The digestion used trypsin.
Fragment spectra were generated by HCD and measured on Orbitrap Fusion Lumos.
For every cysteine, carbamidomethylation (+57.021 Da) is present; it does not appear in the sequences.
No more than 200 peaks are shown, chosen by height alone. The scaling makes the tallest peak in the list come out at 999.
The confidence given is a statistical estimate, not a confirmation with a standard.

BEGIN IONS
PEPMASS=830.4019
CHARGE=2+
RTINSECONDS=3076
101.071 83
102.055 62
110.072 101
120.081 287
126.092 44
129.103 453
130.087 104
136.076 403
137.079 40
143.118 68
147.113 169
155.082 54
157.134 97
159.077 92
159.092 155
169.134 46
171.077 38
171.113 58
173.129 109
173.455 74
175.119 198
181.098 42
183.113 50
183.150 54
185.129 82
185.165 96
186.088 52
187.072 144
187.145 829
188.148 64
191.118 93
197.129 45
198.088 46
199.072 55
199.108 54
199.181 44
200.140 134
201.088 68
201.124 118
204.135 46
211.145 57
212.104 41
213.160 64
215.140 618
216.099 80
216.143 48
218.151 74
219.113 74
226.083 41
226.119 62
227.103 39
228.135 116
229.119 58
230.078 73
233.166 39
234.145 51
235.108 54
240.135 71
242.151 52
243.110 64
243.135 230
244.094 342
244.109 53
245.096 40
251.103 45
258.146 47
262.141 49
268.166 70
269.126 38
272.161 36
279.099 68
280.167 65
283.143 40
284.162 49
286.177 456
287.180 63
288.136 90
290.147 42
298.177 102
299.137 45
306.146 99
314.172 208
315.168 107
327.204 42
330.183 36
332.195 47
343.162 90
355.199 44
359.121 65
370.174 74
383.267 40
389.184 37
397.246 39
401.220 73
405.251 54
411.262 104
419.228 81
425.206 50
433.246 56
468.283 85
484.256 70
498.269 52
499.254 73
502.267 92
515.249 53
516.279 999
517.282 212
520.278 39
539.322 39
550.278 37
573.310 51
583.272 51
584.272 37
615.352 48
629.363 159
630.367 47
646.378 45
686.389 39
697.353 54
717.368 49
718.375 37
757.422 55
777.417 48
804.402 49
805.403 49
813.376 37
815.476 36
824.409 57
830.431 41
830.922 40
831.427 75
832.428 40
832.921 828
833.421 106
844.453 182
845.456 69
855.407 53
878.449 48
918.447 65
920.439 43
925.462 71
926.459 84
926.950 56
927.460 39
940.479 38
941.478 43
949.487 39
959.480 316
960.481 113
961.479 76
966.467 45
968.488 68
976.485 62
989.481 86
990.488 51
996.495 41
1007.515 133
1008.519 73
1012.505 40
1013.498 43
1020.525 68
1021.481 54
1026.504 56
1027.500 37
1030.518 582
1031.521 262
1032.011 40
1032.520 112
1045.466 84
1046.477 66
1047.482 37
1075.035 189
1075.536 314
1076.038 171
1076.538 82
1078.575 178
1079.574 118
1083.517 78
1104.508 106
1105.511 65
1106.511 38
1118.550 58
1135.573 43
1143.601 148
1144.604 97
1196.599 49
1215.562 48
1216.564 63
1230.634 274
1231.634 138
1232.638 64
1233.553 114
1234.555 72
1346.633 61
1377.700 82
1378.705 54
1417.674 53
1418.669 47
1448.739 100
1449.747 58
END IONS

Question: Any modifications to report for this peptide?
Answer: None.

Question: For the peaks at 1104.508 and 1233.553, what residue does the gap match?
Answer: The peaks are 129.045 apart, matching glutamate (E) with residue mass 129.043.

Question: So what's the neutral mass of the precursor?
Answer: 1658.789 Da. Working: subtract the proton mass 1.00728 from the m/z, then multiply by 2.

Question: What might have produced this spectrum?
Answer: IEALEDANSWQIDR
Probability: 99%

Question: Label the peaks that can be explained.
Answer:
y1 175.119
y2 290.147
y5 717.368
y6 804.402
y7 918.447
y8 989.481
y9 1104.508
y10 1233.553
y11 1346.633
y12 1417.674
b2 243.135
b3 314.172
a2 215.140
a3 286.177
Q immonium 101.071
E immonium 102.055
W immonium 159.092
a2 M+1 216.143
a3 M+1 287.180
y5 M+1 718.375
y6 M+1 805.403
y8 M+1 990.488
y9 M+1 1105.511
y9 M+2 1106.511
y10 M+1 1234.555
y12 M+1 1418.669

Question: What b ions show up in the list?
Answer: b2 and b3.

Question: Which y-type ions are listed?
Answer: y1, y2, y5, y6, y7, y8, y9, y10, y11 and y12.

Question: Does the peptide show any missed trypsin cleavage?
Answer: No site was missed.